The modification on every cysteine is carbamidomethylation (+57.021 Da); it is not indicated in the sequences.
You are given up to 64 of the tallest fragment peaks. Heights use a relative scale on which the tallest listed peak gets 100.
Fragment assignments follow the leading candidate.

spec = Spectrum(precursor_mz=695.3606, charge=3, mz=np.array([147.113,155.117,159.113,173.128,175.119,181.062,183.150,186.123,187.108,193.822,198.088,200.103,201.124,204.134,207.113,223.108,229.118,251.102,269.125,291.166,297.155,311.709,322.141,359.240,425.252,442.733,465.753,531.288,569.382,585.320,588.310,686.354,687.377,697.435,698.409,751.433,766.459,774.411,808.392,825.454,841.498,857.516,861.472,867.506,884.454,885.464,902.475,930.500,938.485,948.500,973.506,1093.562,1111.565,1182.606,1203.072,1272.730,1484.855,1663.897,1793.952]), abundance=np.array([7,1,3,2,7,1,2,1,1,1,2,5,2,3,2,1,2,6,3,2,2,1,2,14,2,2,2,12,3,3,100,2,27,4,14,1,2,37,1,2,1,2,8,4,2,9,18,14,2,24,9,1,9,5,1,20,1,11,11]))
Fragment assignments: 175.119 -> y1 +R, 359.240 -> y3 +IA, 531.288 -> y5 +GD, 588.310 -> y6 +G, 687.377 -> y7 +V, 774.411 -> y8 +S, 902.475 -> y9 +Q, 973.506 -> y10 +A, 585.320 -> b5, 698.409 -> b6 +L, 861.472 -> b7 +Y, 948.500 -> b8 +S, 1111.565 -> b9 +Y, 1182.606 -> b10 +A, 884.454 -> y9-H2O, 442.733 -> y9-H2O^2+, 155.117 -> b3-H2O^2+, 930.500 -> b8-H2O, 465.753 -> b8-H2O^2+, 1093.562 -> b9-H2O, 159.113 -> int SV-CO, 187.108 -> int SV, 200.103 -> int AQ, 201.124 -> int VE-CO, 223.108 -> int YS-CO, 229.118 -> int VE, 251.102 -> int YS, 322.141 -> int SYA
Best candidate: KVVEELYSYAQSVGGDIAR
Conf.: 99%
Close rivals: -
PTMs: none
Formula: C92H146N24O31
Calculated monoisotopic mass: 2083.0586 Da
Mass error: +0.7 ppm
Bond coverage: 12 of 18
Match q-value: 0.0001
Source protein: Cell division protein SepF (NVIE_000440, A0A060HM15)
Location: 56-74
Species: Nitrososphaera viennensis
Order taken from the database: K1-E5, G15-D16, I17-A18

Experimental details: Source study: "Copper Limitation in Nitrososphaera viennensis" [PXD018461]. The origin of the sample is Nitrososphaera viennensis EN76. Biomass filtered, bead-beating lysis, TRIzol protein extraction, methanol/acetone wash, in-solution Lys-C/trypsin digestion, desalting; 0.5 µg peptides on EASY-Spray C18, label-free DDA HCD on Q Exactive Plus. Sample details: strain: EN76; material: cells; treatment: copper limitation (TETA chelator); time: 13 days; extract: TRIzol protein extract. The proteins were cleaved with trypsin. For these measurements the instrument was Q Exactive Plus. Multiply charged fragments may be listed at their singly charged m/z, since the data were charge-deconvoluted.